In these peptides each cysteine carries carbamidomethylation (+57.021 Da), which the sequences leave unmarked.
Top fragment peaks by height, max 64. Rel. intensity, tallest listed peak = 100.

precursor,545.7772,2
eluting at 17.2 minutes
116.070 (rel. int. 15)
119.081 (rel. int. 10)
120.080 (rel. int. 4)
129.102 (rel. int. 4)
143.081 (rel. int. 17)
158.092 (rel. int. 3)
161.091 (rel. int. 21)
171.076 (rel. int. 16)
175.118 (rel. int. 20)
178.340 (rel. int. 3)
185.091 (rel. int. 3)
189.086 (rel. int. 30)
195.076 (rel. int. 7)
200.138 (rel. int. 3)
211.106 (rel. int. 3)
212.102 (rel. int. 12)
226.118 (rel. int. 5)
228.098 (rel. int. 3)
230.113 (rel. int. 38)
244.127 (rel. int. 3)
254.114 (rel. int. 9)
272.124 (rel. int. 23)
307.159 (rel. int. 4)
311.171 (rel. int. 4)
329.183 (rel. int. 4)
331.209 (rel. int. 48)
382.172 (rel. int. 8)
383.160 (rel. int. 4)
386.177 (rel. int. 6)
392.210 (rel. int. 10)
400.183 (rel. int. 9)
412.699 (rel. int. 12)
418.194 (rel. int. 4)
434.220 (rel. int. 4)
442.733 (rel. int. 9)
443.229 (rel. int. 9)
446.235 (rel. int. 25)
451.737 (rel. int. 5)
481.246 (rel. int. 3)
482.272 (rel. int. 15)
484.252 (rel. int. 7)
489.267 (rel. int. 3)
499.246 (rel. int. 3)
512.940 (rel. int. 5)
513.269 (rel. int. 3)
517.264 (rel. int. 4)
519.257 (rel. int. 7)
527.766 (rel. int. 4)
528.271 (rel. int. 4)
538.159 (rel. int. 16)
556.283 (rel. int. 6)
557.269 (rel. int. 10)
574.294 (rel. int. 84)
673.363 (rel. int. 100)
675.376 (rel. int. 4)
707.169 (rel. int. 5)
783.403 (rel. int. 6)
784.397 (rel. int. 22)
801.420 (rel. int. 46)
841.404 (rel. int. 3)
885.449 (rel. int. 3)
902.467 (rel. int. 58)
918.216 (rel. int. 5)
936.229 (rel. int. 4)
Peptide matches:
  STTQVQDGVR, probability 99%
Chemical formula: C43H75N15O18 | Precursor error: -1.5 ppm | Intensity explained: 75% | Backbone bonds with an ion: 7 of 9 | Measured neutral mass: 1089.540 Da | Specificity: one end was not made by the enzyme | Stretches of unproven order: S1-T2, G8-V9
Annotation:
116.070 (rel. int. 15) n/a
119.081 (rel. int. 10) n/a
120.080 (rel. int. 4) n/a
129.102 (rel. int. 4) n/a
143.081 (rel. int. 17) n/a
158.092 (rel. int. 3) y(1)-NH3
161.091 (rel. int. 21) a(2)
171.076 (rel. int. 16) b(2)-H2O
175.118 (rel. int. 20) y(1)
178.340 (rel. int. 3) n/a
185.091 (rel. int. 3) n/a
189.086 (rel. int. 30) b(2)
195.076 (rel. int. 7) n/a
200.138 (rel. int. 3) n/a
211.106 (rel. int. 3) n/a
212.102 (rel. int. 12) int(TQ-H2O)
226.118 (rel. int. 5) n/a
228.098 (rel. int. 3) n/a
230.113 (rel. int. 38) int(TQ)
244.127 (rel. int. 3) n/a
254.114 (rel. int. 9) n/a
272.124 (rel. int. 23) b(3)-H2O
307.159 (rel. int. 4) n/a
311.171 (rel. int. 4) int(TQV-H2O)
329.183 (rel. int. 4) int(TQV)
331.209 (rel. int. 48) y(3)
382.172 (rel. int. 8) n/a
383.160 (rel. int. 4) n/a
386.177 (rel. int. 6) n/a
392.210 (rel. int. 10) y(7)-H2O^2
400.183 (rel. int. 9) b(4)-H2O
412.699 (rel. int. 12) n/a
418.194 (rel. int. 4) b(4)
434.220 (rel. int. 4) n/a
442.733 (rel. int. 9) y(8)-H2O^2
443.229 (rel. int. 9) y(8)-NH3^2
446.235 (rel. int. 25) y(4)
451.737 (rel. int. 5) y(8)^2
481.246 (rel. int. 3) n/a
482.272 (rel. int. 15) n/a
484.252 (rel. int. 7) n/a
489.267 (rel. int. 3) a(5)
499.246 (rel. int. 3) b(5)-H2O
512.940 (rel. int. 5) n/a
513.269 (rel. int. 3) n/a
517.264 (rel. int. 4) b(5)
519.257 (rel. int. 7) n/a
527.766 (rel. int. 4) n/a
528.271 (rel. int. 4) n/a
538.159 (rel. int. 16) n/a
556.283 (rel. int. 6) y(5)-H2O
557.269 (rel. int. 10) y(5)-NH3
574.294 (rel. int. 84) y(5)
673.363 (rel. int. 100) y(6)
675.376 (rel. int. 4) n/a
707.169 (rel. int. 5) n/a
783.403 (rel. int. 6) y(7)-H2O
784.397 (rel. int. 22) y(7)-NH3
801.420 (rel. int. 46) y(7)
841.404 (rel. int. 3) n/a
885.449 (rel. int. 3) y(8)-NH3
902.467 (rel. int. 58) y(8)
918.216 (rel. int. 5) n/a
936.229 (rel. int. 4) n/a

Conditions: organism=Arabidopsis thaliana. The study searched for regulators of the meiotic recombinase DMC1 stability in Arabidopsis by anti-FLAG immunoprecipitation-mass spectrometry of DMC1-FLAG transgenic plants, with empty-vector (FLAG) plants used to remove background interactors. Candidate interactors were analysed for GO enrichment and DMC1 ubiquitination sites were mapped. Sample conditions: treatment: anti-FLAG immunoprecipitation. Digestion enzyme: trypsin. Spectra from Orbitrap Fusion Lumos, fragmentation method HCD.